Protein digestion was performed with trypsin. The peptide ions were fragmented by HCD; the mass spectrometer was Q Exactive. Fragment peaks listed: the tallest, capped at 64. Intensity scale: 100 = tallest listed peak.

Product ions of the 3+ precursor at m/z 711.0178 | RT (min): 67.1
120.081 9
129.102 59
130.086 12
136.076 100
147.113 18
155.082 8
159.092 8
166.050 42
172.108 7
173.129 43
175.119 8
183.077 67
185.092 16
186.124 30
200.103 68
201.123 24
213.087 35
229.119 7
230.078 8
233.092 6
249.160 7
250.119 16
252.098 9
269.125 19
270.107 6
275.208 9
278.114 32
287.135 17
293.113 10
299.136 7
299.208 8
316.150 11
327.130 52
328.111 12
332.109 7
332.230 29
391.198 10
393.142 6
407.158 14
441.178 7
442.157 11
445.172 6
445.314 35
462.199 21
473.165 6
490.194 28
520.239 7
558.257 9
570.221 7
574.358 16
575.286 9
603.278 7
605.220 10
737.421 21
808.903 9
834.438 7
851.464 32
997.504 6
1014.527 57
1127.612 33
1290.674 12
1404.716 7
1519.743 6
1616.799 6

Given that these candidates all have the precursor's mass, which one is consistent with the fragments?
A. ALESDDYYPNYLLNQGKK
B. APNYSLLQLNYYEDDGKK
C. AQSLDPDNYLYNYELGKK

C, AQSLDPDNYLYNYELGKK. The number of matched b and y ions is 3 for A, 3 for B and 16 for C.

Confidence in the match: 99%
Peak labels:
| m/z | ion |
|---|---|
| 136.076 | immonium Y |
| 200.103 | b2 |
| 183.077 | b2-NH3 |
| 129.102 | y1-H2O |
| 1014.527 | y8 |
| 327.130 | int. PDN |
| 173.129 | int. SL-CO |
| 213.087 | int. DP |
| 445.314 | y4 |
| 1127.612 | y9 |
| 278.114 | int. NY |
| 851.464 | y7 |
| 186.124 | int. GK |
| 332.230 | y3 |
| 490.194 | int. PDNY |
| 201.123 | int. SL |
| 737.421 | y6 |
| 269.125 | b3-H2O |
| 147.113 | y1 |
| 287.135 | b3 |
| 185.092 | int. DP-CO |
| 574.358 | y5 |
| 250.119 | int. NY-CO |
| 407.158 | int. NYE |
| 130.086 | y1-NH3 |
| 1290.674 | y10 |
| 442.157 | int. DPDN |
| 316.150 | int. SLD |
| 391.198 | int. NYL |
| 293.113 | int. YE |
| 808.903 | y13^2 |
| 275.208 | y2 |
| 299.208 | int. LGK |
| 230.078 | int. DN |
| 834.438 | y7-NH3 |
| 1404.716 | y11 |
| 603.278 | int. PDNYL |
| 570.221 | int. YNYE |
| 520.239 | int. NYEL |
| 172.108 | a2 |
| 441.178 | int. YNY |
| 229.119 | int. LD |
| 1616.799 | y13 |
| 393.142 | int. DNY |
| 270.107 | b3-NH3 |
| 997.504 | y8-NH3 |
| 1519.743 | y12 |